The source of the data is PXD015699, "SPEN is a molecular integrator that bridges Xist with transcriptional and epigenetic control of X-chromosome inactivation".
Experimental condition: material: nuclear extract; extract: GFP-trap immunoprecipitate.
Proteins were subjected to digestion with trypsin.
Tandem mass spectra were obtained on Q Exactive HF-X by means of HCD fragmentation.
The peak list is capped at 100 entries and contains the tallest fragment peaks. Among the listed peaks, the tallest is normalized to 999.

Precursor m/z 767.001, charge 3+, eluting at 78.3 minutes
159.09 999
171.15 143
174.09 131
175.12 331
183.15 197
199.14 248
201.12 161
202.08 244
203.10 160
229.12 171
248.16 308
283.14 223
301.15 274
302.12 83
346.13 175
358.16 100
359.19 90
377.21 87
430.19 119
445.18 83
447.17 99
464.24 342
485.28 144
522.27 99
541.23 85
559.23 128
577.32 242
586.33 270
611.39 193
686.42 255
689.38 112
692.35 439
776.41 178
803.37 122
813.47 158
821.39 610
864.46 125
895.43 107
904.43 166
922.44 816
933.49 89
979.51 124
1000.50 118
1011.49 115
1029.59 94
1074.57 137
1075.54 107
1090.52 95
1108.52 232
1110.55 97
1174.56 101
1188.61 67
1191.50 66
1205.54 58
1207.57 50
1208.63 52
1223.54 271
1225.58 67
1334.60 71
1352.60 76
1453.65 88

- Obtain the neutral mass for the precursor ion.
  Subtract 1.00728 from the m/z and multiply the result by 3: 2297.981 Da.

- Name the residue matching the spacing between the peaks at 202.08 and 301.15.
  A gap of 99.07 fits valine (V), residue mass 99.07.

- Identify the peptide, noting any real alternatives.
  NSVEEWTTEDWTEDLSETK (confidence 99%)

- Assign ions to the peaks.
  imm. W at 159.09, a2 at 174.09, int(LS) at 201.12, b2 at 202.08, int(TT) at 203.10, int(VE) at 229.12, y2 at 248.16, b3-18 at 283.14, b3 at 301.15, int(DW) at 302.12, int(TED) at 346.13, int(VEE) at 358.16, y3-18 at 359.19, y3 at 377.21, b4 at 430.19, int(TTED) at 447.17, y4 at 464.24, b5-18 at 541.23, b5 at 559.23, y5 at 577.32, y6 at 692.35, y7-18 at 803.37, y7 at 821.39, y8-18 at 904.43, y8 at 922.44, y9-18 at 1090.52, y9 at 1108.52, b10 at 1191.50, y10-18 at 1205.54, y10 at 1223.54, y11 at 1352.60, y12 at 1453.65

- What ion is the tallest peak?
  The ion imm. W accounts for m/z 159.09: the immonium ion of tryptophan.

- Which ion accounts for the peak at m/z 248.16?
  m/z 248.16 corresponds to y2, i.e. the last 2 residues (TK), charge 1+.